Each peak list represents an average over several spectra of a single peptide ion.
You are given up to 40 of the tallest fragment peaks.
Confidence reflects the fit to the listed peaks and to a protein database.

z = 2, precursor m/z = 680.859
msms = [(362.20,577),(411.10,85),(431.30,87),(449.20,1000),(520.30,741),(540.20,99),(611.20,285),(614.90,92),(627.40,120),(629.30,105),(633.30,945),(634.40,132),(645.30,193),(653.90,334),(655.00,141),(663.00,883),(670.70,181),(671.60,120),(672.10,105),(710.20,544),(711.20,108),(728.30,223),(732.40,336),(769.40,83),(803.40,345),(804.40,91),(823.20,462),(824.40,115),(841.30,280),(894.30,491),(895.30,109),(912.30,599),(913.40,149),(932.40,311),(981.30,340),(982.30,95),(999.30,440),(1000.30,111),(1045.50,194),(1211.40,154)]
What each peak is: y3 = 362.20 | b3-H2O = 411.10 | y4 = 449.20 | y5 = 520.30 | b4-H2O = 540.20 | b5-H2O = 611.20 | b5 = 629.30 | y6 = 633.30 | y6 iso1 = 634.40 | parent-H2O^2 = 672.10 | b6 = 728.30 | y7 = 732.40 | y8 = 803.40 | y8 iso1 = 804.40 | b7 = 841.30 | b8 = 912.30 | b8 iso1 = 913.40 | y9 = 932.40 | y10 = 1045.50
Likeliest peptide: EWLEAVLASSQK
Confidence in the match: very high
Mods: none | Calculated mass: 1359.7034 Da | Bonds covered: 8 of 11 | Protein match: Protein FAM151A (Fam151a, Q642A7) | Organism: Rattus norvegicus | Order not shown by the fragments: E1-W2, S10-K12

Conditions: The sample material stems from Rattus norvegicus. Method used for fragmentation: CID. Fragment tolerance: 0.5 m/z.